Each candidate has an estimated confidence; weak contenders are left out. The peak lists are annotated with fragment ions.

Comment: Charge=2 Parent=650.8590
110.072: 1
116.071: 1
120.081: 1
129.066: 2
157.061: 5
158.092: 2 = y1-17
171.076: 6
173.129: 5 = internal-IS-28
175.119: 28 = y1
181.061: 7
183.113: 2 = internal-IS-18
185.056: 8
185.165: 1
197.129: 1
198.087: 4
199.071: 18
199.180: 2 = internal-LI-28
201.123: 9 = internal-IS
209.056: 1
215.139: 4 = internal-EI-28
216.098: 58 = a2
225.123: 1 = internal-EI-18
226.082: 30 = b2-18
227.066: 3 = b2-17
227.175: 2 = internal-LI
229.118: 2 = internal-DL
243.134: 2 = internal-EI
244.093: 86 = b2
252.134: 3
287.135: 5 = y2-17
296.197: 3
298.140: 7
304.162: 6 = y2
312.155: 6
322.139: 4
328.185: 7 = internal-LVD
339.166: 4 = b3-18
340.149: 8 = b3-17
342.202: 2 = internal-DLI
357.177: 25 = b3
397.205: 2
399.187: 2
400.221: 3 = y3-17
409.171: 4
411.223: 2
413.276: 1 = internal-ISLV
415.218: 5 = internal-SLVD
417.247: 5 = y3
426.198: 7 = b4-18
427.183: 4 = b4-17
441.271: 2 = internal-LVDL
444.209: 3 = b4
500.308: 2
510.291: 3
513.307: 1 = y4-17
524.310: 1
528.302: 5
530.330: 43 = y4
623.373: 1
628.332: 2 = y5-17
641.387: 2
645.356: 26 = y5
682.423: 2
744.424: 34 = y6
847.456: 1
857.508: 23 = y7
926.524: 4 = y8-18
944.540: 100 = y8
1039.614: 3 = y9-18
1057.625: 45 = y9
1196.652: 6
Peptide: NEISLVDLIER - 0.99
Mods: none | Elemental formula: C56H97N15O20 | Intensity explained: 84% | Neutral mass: 1299.703 Da

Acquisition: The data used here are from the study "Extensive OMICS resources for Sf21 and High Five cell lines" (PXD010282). The study's record names Spodoptera frugiperda and Trichoplusia ni. Recorded for this sample: strain: Sf21; material: cells; extract: tryptic peptides, high pH reversed-phase prefractionated; method: MaxQuant Andromeda peak list, HCD FTMS. Peptides were generated by digestion with trypsin. These are deconvoluted peaks, so an ion of higher charge, the precursor included, can appear at its 1+ m/z.